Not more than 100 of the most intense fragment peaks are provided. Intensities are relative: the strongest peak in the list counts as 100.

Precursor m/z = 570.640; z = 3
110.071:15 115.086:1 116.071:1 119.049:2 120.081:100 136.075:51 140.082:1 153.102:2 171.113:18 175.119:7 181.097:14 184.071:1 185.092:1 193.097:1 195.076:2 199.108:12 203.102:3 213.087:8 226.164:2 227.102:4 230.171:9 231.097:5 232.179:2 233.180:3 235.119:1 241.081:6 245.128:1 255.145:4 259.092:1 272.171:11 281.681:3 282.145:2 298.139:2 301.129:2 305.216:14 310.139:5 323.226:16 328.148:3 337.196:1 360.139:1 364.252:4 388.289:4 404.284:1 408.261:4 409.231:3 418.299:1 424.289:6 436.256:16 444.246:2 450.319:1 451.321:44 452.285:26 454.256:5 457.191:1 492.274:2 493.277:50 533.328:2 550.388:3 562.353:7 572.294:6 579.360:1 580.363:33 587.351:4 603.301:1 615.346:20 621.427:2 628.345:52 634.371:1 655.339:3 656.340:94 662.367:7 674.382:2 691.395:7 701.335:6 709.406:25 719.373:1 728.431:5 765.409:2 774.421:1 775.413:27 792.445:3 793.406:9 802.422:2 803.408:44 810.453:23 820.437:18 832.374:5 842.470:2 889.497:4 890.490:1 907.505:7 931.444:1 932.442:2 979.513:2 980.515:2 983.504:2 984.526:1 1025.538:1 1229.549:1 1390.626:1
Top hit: (+304.21)-MGYFPTEEK(+304.21) - secure
PTMs: a TMTpro tag on the N-terminus and a TMTpro tag on K9
Calculated monoisotopic mass: 1708.8991 Da
Explained intensity: 73%
Bond coverage: 8 of 8
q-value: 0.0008
Protein match: Claspin (CLSPN, Q9HAW4)
Residues: 735-743
Organism: Homo sapiens
Observed mass: 1708.898 Da
Fragment matches: [(451.321, "y1+"), (226.164, "y1++"), (580.363, "y2+"), (709.406, "y3+"), (810.453, "y4+"), (907.505, "y5+"), (454.256, "y5++"), (436.256, "b1+"), (493.277, "b2+"), (656.340, "b3+"), (803.408, "b4+"), (562.353, "y2-H2O+"), (281.681, "y2-H2O++"), (691.395, "y3-H2O+"), (792.445, "y4-H2O+"), (889.497, "y5-H2O+"), (983.504, "b6-H2O+"), (408.261, "a1+"), (628.345, "a3+"), (775.413, "a4+"), (171.113, "internal-PT-CO"), (181.097, "internal-PT-H2O"), (199.108, "internal-PT"), (203.102, "internal-TE-CO"), (213.087, "internal-TE-H2O"), (231.097, "internal-TE"), (241.081, "internal-EE-H2O"), (245.128, "internal-FP"), (259.092, "internal-EE"), (310.139, "internal-PTE-H2O"), (328.148, "internal-PTE"), (360.139, "internal-TEE"), (457.191, "internal-PTEE"), (120.081, "F immonium"), (136.075, "Y immonium"), (305.216, "cleaved tag")]

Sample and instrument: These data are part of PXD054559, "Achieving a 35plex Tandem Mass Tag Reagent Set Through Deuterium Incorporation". In terms of species, the sample is from Homo sapiens. Conditions of this sample: material: cells. Digestion enzyme: trypsin. How were the ions fragmented? By HCD.